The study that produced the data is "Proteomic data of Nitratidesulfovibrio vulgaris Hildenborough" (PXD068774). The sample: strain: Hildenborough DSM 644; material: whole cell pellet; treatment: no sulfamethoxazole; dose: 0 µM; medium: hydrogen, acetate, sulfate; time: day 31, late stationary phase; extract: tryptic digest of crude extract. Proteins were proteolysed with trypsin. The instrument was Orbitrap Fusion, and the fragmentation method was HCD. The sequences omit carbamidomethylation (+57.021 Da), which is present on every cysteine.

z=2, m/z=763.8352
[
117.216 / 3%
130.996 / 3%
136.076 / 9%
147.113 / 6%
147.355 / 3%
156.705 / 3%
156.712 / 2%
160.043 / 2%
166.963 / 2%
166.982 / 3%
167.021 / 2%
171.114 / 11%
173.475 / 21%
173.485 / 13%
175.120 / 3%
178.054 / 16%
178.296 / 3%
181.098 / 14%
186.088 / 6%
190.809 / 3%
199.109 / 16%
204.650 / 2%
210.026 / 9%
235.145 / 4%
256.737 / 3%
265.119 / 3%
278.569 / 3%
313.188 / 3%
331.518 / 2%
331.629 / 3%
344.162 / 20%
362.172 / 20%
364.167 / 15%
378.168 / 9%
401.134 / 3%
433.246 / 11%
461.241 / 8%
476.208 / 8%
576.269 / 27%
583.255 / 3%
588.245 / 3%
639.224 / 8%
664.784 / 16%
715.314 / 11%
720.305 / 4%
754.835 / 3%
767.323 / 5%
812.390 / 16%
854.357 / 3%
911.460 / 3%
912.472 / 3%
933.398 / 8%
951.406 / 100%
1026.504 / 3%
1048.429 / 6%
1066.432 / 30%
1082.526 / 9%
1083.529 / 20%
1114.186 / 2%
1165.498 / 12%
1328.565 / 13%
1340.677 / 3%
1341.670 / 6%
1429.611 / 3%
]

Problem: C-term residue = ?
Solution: Lysine, symbol K.

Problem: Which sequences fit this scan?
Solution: PTYVDPSKCDGCK [99%]

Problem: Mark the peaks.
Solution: 136.076 imm(Y), 147.113 y1, 171.114 a2, 181.098 b2-H2O, 199.109 b2, 265.119 internal TY, 313.188 internal PSK, 344.162 b3-H2O, 362.172 b3, 364.167 y3, 378.168 internal YVD, 433.246 a4, 461.241 b4, 476.208 y8++, 576.269 b5, 583.255 y10++, 588.245 internal PSKCD, 639.224 y5, 664.784 y11++, 715.314 y12++, 754.835 precursor-H2O++, 767.323 y6, 854.357 y7, 933.398 y8-H2O, 951.406 y8, 1048.429 y9-H2O, 1066.432 y9, 1165.498 y10, 1328.565 y11, 1429.611 y12

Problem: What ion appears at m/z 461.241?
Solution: That's b4 at m/z 461.241, in other words the first 4 residues (PTYV), charge 1+.

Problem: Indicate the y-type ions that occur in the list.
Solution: y1, y3, y5, y6, y7, y8, y9, y10, y11 and y12.